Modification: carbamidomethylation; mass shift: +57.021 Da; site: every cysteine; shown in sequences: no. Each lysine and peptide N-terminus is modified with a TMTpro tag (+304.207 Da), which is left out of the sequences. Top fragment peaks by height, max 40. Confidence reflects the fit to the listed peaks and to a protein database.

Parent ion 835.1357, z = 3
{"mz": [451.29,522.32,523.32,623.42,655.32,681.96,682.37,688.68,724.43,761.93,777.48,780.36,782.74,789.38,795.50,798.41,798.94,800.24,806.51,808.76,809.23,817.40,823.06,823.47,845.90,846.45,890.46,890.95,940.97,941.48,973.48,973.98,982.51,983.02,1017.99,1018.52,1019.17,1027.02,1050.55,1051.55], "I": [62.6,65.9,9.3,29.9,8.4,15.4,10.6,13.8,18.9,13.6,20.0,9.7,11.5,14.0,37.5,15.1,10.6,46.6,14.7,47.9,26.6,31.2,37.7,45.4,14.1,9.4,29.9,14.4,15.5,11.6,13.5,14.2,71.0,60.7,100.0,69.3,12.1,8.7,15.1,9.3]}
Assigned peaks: {"y1": 451.29, "y2": 522.32, "y3": 623.42, "y4": 724.43, "y5": 795.50, "b5": 806.51, "b7": 1050.55, "b10^2": 655.32, "b13^2": 798.41, "b15^2": 890.95, "b16^2": 940.97, "b18^2": 1027.02, "y5-18": 777.48, "b11-18^2": 681.96, "b14-18^2": 845.90, "b17-18^2": 982.51, "b18-18^2": 1017.99, "y2 M+1": 523.32, "b7 M+1": 1051.55}
Rank 1: AVALFN[Deamidated]ETGTAQSIATTAK
Posterior probability: 85%
Other possibilities: anything else (prob. 15%)
Elemental formula: C98[13C]14H185N23[15N]4O36; Backbone bonds with an ion: 9 of 18; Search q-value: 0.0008; Protein match: Alpha-galactosidase (KY5_0888, A0A291Q335); Neutral mass: 2502.385 Da; Residues whose order the peaks leave open: A1-F5, N6-E7, T8-T10, A11-S13

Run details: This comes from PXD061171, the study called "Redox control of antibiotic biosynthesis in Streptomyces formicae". Sample source (organism): Streptomyces formicae. Experimental condition: material: whole-cell biomass; medium: SFM agar; time: 5 days growth. Digestion: trypsin. Measured on Orbitrap Eclipse (CID). Fragment tolerance: 0.5 m/z.